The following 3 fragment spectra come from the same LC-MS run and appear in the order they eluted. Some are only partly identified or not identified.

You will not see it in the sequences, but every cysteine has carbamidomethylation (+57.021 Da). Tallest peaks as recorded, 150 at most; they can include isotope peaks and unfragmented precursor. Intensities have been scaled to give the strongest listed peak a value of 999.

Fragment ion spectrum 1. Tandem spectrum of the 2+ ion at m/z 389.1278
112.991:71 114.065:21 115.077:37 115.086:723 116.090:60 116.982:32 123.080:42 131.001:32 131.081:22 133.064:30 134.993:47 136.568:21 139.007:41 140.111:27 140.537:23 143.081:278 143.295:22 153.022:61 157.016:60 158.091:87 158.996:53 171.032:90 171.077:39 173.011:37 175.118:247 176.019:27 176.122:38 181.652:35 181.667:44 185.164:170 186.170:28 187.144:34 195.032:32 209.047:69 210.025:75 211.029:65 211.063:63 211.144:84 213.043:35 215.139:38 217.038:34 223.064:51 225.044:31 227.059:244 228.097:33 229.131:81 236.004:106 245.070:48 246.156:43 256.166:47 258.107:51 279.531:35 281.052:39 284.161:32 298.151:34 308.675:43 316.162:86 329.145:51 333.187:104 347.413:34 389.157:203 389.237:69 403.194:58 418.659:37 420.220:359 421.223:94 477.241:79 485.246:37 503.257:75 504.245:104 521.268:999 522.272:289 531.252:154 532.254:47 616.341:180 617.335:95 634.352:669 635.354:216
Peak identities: no assignments
Interpretation: unknown
Observed mass: 776.241 Da
Seems to contain ions of: AALTSTGR (2+), giving b(2) (143.08), y(1) (175.12), b(3) (256.17), y(3) (333.19), y(4) (420.22), y(5) (521.27), y(6) (634.35)

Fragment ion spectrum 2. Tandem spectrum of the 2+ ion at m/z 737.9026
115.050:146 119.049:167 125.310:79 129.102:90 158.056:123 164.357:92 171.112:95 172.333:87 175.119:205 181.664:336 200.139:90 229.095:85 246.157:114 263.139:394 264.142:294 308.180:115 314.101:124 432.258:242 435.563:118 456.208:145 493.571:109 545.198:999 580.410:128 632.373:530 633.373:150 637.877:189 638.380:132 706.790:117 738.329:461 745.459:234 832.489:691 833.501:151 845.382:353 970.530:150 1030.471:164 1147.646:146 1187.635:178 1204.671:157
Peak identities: no assignments
Interpretation: no reliable match
Observed mass: 1473.791 Da

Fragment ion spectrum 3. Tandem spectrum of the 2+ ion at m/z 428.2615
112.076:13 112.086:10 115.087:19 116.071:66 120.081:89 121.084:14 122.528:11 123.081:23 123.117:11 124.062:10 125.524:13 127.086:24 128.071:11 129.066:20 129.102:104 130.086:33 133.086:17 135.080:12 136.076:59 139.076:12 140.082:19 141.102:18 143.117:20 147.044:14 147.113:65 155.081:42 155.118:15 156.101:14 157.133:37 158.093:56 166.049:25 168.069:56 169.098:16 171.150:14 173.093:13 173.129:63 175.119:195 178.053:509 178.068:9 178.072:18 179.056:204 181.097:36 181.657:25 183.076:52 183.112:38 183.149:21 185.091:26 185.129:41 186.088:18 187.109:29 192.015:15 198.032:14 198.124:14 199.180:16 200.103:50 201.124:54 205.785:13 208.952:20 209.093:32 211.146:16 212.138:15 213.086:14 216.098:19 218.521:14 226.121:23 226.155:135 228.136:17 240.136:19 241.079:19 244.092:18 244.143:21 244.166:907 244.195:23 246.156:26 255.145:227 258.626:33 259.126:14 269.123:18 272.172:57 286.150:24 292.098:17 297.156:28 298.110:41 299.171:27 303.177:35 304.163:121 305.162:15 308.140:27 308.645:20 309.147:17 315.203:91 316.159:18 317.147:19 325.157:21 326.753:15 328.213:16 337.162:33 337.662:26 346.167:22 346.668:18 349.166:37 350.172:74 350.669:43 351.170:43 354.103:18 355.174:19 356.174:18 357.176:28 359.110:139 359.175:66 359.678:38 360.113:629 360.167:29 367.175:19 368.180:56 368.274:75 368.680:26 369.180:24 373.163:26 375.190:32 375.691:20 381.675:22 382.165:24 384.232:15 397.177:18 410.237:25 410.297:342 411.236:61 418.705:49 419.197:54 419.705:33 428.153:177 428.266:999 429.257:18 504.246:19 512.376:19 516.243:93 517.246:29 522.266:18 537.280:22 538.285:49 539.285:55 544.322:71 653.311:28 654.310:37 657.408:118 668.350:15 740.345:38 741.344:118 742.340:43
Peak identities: y(1) (175.12), y(2) (246.16), y(3) (303.18), y(6) (544.32), y(7) (657.41), y(1)-NH3 (158.09), y(3)-NH3 (286.15), imm. R-NH3 (112.09)
Interpretation: [Acetyl]-RIVAAGAR, probability 0.65
Observed mass: 854.508 Da

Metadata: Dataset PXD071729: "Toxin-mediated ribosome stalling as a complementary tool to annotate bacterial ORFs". The sample was obtained from Mycobacterium tuberculosis H37Rv. Digestion was done with trypsin. Note that the instrument was Orbitrap Eclipse.